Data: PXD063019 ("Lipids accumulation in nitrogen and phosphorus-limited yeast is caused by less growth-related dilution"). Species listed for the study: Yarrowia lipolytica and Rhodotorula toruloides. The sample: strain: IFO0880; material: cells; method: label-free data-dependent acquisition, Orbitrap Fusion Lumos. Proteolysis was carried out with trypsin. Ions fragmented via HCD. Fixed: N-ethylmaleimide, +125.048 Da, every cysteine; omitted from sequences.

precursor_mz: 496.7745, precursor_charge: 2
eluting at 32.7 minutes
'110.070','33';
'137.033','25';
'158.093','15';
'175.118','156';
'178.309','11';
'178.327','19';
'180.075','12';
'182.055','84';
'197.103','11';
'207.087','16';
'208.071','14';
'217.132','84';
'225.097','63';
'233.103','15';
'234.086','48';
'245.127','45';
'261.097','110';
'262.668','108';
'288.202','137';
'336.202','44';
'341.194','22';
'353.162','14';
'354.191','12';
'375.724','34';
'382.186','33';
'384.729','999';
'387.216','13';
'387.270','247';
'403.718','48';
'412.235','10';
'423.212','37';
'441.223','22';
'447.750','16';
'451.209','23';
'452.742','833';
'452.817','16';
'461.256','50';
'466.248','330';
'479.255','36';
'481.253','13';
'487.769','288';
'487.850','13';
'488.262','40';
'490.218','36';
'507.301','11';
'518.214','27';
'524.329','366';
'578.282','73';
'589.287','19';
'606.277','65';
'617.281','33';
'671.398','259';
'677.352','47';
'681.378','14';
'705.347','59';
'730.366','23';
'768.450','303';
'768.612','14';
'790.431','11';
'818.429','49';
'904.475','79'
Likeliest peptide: AH(ox)PFHVIR, probability 0.80; else AH(ox)PFHVLR, probability 0.10
Leucine and isoleucine cannot be told apart here.
Measured neutral mass: 991.534 Da
Annotation under the best match:
| m/z | ion |
|---|---|
| 175.118 | y1 |
| 288.202 | y2 |
| 387.270 | y3 |
| 524.329 | y4 |
| 262.668 | y4^2 |
| 671.398 | y5 |
| 336.202 | y5^2 |
| 768.450 | y6 |
| 384.729 | y6^2 |
| 461.256 | y7^2 |
| 225.097 | b2 |
| 606.277 | b5 |
| 705.347 | b6 |
| 818.429 | b7 |
| 158.093 | y1-NH3 |
| 507.301 | y4-NH3 |
| 904.475 | y7-NH3 |
| 452.742 | y7-NH3^2 |
| 207.087 | b2-H2O |
| 451.209 | b4-H2O |
| 197.103 | a2 |
| 578.282 | a5 |
| 677.352 | a6 |
| 790.431 | a7 |
| 487.769 | p-H2O^2 |
| 488.262 | p-NH3^2 |
| 217.132 | internal PF-CO |
| 245.127 | internal PF |
| 382.186 | internal PFH |
| 481.253 | internal PFHV |
| 110.070 | immonium H |